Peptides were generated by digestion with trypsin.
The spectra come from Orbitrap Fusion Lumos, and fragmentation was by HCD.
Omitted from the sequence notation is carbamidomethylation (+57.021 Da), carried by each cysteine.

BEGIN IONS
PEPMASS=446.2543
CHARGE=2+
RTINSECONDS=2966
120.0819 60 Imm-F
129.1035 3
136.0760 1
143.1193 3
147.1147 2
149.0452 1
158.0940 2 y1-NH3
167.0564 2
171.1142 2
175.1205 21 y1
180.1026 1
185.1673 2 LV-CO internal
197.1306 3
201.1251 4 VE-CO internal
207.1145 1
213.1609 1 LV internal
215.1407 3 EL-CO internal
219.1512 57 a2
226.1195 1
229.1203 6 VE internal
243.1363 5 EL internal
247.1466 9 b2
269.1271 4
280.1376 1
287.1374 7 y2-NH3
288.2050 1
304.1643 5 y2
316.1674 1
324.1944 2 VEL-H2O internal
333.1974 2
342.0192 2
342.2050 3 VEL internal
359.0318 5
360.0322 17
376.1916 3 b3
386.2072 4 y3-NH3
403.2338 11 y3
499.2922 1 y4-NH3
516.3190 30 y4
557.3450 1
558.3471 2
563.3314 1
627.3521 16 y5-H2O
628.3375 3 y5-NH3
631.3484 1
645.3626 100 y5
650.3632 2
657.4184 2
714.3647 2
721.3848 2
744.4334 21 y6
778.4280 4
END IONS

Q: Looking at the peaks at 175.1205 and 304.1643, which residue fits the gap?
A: It works out to 129.0438, which fits glutamate (E) (residue mass 129.0426).

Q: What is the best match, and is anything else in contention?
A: FVELVER - 99%

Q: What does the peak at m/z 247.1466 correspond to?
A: The peak at m/z 247.1466 is b2: the first 2 residues (FV), charge 1+.